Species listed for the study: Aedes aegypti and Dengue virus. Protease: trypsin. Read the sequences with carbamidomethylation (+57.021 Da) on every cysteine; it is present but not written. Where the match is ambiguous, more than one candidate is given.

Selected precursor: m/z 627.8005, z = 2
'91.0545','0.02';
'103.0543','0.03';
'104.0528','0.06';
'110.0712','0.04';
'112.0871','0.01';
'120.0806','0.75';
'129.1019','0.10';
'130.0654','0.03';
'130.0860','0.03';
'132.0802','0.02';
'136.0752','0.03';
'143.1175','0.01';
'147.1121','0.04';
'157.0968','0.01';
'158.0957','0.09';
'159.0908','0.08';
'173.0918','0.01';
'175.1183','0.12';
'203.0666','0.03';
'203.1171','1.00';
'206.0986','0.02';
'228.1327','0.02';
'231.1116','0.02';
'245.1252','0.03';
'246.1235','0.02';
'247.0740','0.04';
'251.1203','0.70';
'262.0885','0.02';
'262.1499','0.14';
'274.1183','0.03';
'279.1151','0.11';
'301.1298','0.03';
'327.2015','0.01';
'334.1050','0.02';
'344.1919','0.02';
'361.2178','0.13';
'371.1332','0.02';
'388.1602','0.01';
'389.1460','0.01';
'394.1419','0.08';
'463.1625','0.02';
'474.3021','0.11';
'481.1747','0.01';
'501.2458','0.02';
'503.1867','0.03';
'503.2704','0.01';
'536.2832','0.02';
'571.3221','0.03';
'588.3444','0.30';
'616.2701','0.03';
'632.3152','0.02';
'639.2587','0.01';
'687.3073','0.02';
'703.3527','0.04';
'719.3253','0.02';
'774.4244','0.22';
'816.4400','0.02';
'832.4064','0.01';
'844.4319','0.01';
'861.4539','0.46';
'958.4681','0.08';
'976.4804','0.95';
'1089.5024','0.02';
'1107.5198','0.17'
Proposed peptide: FMDSWNLVSR
Match probability: 99%
Modified residues: none
Elemental formula: C56H83N15O16S
Mass error: +0.1 ppm
Share of listed intensity explained: 74%
Backbone bonds with an ion: 9 of 9
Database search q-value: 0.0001
Source protein: Mitochondrial import inner membrane translocase subunit (AaeL_AAEL008128, Q16ZP9)
Location: 67-76
Taxon: Aedes aegypti
Neutral mass: 1253.586 Da
Order not fixed by the main ion series: none
Annotated peaks: M immonium = 104.05; R-NH3 immonium = 112.09; F immonium = 120.08; W immonium = 159.09; y(1) = 175.12; internal-DS = 203.07; internal-NL = 228.13; y(2)-NH3 = 245.13; internal-SW-CO = 246.12; internal-MD = 247.07; a(2) = 251.12; y(2) = 262.15; internal-SW = 274.12; b(2) = 279.12; internal-WN = 301.13; internal-NLV = 327.20; internal-MDS = 334.11; y(3)-NH3 = 344.19; y(3) = 361.22; internal-DSW-H2O = 371.13; internal-SWN = 388.16; internal-DSW = 389.15; b(3) = 394.14; b(4)-H2O = 463.16; y(4) = 474.30; b(4) = 481.17; internal-SWNL = 501.25; internal-DSWN = 503.19; y(5)-NH3 = 571.32; y(5) = 588.34; y(6) = 774.42; y(7)-NH3 = 844.43; y(7) = 861.45; y(8)-H2O = 958.47; y(8) = 976.48; y(9)-H2O = 1089.50; y(9) = 1107.52